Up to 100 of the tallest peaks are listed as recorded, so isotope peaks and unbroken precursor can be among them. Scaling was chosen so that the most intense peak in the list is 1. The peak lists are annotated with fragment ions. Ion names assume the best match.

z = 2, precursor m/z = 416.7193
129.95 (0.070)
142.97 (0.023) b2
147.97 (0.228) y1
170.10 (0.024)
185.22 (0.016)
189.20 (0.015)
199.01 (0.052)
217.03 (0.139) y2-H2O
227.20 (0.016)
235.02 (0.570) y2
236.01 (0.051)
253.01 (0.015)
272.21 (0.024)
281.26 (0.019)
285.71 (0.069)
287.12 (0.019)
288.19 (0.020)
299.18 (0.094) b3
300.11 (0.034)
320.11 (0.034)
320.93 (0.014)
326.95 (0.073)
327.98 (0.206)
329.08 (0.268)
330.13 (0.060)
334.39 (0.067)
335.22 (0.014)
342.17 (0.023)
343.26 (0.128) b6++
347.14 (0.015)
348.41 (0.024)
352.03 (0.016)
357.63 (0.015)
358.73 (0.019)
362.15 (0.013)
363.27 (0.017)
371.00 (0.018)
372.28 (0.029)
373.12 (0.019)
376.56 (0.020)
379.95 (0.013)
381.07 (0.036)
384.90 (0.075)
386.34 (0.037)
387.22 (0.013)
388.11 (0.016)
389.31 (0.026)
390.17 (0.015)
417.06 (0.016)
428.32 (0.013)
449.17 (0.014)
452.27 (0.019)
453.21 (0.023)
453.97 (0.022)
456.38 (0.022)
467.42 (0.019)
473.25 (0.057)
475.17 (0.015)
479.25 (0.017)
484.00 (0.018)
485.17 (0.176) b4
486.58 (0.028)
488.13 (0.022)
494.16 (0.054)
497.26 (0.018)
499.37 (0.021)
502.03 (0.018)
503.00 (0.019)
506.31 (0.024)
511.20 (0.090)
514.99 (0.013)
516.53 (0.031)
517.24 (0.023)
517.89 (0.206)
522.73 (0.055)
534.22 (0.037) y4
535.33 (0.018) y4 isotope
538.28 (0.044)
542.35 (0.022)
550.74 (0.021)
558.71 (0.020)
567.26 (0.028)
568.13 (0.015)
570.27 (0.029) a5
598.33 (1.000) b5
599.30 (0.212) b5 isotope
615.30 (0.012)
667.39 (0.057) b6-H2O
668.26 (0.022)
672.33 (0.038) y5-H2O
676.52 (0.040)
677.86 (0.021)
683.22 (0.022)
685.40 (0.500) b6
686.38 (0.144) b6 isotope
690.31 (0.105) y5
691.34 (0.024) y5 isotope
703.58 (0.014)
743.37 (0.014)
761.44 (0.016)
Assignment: AARWLSE
Probability correct: 99%
PTMs: none | Monoisotopic mass: 831.4239 Da | Mass error: +0.2 ppm | Matched intensity: 55% | Bonds covered: 5 of 6 | Protein: Ran GTPase-activating protein 1 (rna1, P41391) | Species: Schizosaccharomyces pombe

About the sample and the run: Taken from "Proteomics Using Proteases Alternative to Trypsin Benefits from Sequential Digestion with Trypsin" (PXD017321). Sample organism: Schizosaccharomyces pombe OY26. The sample: strain: oy26; material: whole cell lysate; extract: in-gel digest with GluC. Protease for the digest: Glu-C. MS/MS on LTQ Orbitrap Elite, fragmentation by CID. Fragment m/z values are accurate only to about 0.5.